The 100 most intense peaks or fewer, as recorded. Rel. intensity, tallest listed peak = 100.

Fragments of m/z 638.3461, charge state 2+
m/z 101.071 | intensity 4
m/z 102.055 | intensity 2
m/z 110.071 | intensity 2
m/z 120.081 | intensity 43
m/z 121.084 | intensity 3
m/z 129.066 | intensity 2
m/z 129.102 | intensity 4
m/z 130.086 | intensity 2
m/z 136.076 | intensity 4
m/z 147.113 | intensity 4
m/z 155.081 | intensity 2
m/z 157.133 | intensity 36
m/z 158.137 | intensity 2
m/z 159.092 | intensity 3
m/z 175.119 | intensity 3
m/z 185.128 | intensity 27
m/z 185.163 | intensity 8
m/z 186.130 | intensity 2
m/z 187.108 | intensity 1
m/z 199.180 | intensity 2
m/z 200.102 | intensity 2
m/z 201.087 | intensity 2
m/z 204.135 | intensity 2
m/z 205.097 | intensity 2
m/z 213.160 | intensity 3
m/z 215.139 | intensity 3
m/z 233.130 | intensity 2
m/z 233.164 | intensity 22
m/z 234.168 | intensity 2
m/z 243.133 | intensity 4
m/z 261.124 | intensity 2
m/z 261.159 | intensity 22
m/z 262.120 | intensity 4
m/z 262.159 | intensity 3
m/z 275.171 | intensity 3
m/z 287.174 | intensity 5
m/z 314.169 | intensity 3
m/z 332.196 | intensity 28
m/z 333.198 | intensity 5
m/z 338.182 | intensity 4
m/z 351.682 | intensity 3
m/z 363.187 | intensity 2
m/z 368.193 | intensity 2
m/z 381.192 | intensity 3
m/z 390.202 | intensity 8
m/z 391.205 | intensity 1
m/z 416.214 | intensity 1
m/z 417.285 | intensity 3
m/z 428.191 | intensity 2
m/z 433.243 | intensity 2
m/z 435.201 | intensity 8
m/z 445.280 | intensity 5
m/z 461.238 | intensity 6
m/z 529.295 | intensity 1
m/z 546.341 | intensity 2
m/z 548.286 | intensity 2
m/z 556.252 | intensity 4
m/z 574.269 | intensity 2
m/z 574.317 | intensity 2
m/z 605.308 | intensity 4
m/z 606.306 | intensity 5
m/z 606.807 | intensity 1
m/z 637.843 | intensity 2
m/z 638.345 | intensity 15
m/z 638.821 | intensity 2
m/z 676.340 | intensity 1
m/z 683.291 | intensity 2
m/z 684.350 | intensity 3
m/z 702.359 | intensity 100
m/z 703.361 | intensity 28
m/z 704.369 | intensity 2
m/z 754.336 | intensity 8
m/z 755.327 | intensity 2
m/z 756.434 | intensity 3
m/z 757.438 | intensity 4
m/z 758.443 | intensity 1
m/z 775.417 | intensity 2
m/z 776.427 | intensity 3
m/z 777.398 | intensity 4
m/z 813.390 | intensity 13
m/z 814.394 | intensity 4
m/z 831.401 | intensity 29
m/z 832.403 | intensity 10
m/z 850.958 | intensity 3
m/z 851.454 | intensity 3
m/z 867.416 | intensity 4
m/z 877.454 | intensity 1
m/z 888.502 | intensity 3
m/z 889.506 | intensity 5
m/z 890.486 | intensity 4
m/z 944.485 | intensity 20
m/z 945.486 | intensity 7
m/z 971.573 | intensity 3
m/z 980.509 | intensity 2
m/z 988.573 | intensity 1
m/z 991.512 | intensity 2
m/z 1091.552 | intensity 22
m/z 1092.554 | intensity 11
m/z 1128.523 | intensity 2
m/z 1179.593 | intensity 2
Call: AIFLEPGLC[+57.0215]GAK
Confidence in the match: 90%
Precursor error: +6.5 ppm | Bonds covered: 9 of 11 | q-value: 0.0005 | Measured neutral mass: 1274.678 Da
Ion assignments:
* 702.359 = y7
* 120.081 = F immonium
* 157.133 = a2
* 831.401 = y8
* 332.196 = b3
* 703.361 = y7 isotope
* 185.128 = b2
* 261.159 = IF internal
* 1091.552 = y10
* 233.164 = IF-CO internal
* 944.485 = y9
* 638.345 = p++
* 813.390 = y8-H2O
* 1092.554 = y10 isotope
* 832.403 = y8 isotope
* 390.202 = FLE internal
* 435.201 = y4
* 945.486 = y9 isotope
* 445.280 = b4
* 333.198 = b3 isotope
* 605.308 = y6
* 129.102 = y1-H2O
* 814.394 = y8-H2O isotope
* 147.113 = y1
* 243.133 = LE internal
* 556.252 = PGLC[+57.0215]GA internal
* 101.071 = GA-CO internal
* 351.682 = y7++
* 215.139 = LE-CO internal
* 417.285 = a4
* 262.159 = IF internal isotope
* 275.171 = y3
* 121.084 = F immonium isotope
* 704.369 = y7 2nd isotope
* 155.081 = PG internal
* 129.066 = GA internal
* 574.317 = b5
* 548.286 = y5
* 234.168 = IF-CO internal isotope
* 158.137 = a2 isotope
* 130.086 = y1-NH3
* 102.055 = E immonium
* 186.130 = b2 isotope
* 391.205 = FLE internal isotope
Another precursor seems to contribute: FGGFLAETDYR, 2+, precursor 638.30. Ions: y1 175.119, b2 205.097, b3 262.120, y2 338.182, y6 754.336, y7 867.416, y10 1128.523

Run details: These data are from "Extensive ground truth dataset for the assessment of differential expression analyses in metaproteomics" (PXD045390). The peptides come from proteins digested with trypsin. Instrument: Orbitrap Exploris 480; fragmentation: HCD.